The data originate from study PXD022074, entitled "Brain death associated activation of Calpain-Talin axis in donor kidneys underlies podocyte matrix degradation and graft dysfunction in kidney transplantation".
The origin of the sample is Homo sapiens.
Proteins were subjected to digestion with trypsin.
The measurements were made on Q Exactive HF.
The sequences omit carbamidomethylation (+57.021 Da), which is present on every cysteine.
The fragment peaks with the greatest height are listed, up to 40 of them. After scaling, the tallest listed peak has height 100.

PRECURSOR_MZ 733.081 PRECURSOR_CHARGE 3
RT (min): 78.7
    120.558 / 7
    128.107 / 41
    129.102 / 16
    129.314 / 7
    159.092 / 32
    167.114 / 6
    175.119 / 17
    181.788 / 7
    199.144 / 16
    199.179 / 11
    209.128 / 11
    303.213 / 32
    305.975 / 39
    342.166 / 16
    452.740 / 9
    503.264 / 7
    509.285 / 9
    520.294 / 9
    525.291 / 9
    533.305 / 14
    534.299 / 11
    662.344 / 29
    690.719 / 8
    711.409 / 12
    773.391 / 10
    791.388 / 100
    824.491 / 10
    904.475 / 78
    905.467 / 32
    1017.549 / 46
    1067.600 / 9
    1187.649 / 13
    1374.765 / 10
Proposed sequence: [Acetyl]-LADLKQLWGLLIEETEKR
Estimated probability: 85%
Other contenders: nothing close
Modifications: acetylation on the N-terminus
Formula: C100H165N25O30
Calculated monoisotopic mass: 2196.2154 Da
Backbone bonds with an ion: 12 of 17
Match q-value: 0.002
Protein: Spectrin beta chain, non-erythrocytic 1 (SPTBN1, Q01082)
Location: 1567-1584
Neutral mass: 2196.221 Da
Fragment annotation: 128.11 (a1) | 159.09 (Imm-W) | 175.12 (y1) | 199.14 (a2) | 209.13 (b2-H2O) | 303.21 (y2) | 342.17 (b3) | 452.74 (y7 2+) | 509.29 (y8 2+) | 525.29 (b9-H2O 2+) | 533.31 (y4) | 534.30 (b9 2+) | 662.34 (y5) | 711.41 (b6) | 773.39 (y6-H2O) | 791.39 (y6) | 824.49 (b7) | 904.48 (y7) | 1017.55 (y8) | 1067.60 (b9) | 1187.65 (y10)